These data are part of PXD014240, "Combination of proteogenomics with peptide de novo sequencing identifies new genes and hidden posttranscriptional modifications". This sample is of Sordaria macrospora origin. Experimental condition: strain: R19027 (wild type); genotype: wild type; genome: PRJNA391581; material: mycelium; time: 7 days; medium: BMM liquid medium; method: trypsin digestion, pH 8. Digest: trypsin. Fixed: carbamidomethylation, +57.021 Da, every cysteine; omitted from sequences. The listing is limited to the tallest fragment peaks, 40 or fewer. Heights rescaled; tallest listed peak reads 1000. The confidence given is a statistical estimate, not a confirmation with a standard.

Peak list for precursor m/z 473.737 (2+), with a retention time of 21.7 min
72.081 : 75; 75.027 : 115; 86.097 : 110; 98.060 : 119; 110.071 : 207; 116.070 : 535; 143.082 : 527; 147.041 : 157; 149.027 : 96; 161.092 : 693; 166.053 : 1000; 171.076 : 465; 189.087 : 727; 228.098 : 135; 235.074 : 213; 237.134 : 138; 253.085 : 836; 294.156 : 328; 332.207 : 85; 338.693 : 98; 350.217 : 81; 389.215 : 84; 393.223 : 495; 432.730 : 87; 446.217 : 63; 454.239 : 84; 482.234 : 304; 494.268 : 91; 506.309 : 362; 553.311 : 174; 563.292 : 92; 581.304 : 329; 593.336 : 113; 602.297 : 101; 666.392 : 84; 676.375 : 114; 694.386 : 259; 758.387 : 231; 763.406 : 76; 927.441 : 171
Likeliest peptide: STGVHVLSM[Oxidation]
Assignment confidence: confident, 99%
Lower-ranked matches: nothing close
Bond coverage: 6 of 8
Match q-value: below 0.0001
Protein match: Fruit body lectin homologue (tap1, Q50IV4)
Location: 37-45
Protein's organism: Sordaria macrospora
Measured neutral mass: 945.459 Da
Termini: one end was not made by the enzyme
Order not fixed by the main ion series: S1-T2, G3-V4
Peak identities:
166.053 → y(1)
253.085 → y(2)
602.297 → y(5)
758.387 → y(7)
189.087 → b(2)
482.234 → b(5)
581.304 → b(6)
694.386 → b(7)
235.074 → y(2)-H2O
171.076 → b(2)-H2O
228.098 → b(3)-H2O
563.292 → b(6)-H2O
676.375 → b(7)-H2O
338.693 → b(7)-H2O++
763.406 → b(8)-H2O
161.092 → a(2)
454.239 → a(5)
553.311 → a(6)
666.392 → a(7)
237.134 → int VH
294.156 → int GVH
350.217 → int HVL
393.223 → int GVHV
72.081 → imm(V)
86.097 → imm(L/I)
110.071 → imm(H)